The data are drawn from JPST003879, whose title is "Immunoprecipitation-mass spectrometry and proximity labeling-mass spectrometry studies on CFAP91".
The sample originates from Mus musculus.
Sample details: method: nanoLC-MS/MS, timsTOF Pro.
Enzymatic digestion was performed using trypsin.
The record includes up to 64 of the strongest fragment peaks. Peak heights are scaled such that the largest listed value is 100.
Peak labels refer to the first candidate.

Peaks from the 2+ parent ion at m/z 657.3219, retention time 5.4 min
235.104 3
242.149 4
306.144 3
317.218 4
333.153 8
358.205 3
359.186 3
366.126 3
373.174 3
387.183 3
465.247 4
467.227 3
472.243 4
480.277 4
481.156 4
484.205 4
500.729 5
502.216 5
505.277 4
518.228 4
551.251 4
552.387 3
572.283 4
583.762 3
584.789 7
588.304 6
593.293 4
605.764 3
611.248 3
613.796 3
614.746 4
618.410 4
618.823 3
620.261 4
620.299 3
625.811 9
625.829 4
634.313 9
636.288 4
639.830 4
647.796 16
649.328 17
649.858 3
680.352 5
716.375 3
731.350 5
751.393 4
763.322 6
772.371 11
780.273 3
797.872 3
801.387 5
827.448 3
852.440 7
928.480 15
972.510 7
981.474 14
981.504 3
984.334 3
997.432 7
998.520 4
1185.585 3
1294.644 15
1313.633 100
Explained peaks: y3 (317.218), y4 (480.277), y6 (680.352), y7 (751.393), y8 (852.440), y9 (981.474), b2 (333.153), b6 (763.322), b8 (997.432), prec (1313.633)
Rank 1: (+57.02)-M(+15.99)KETAEAYLGK (35%); alternatively none of these (65%)
Observed mass: 1312.629 Da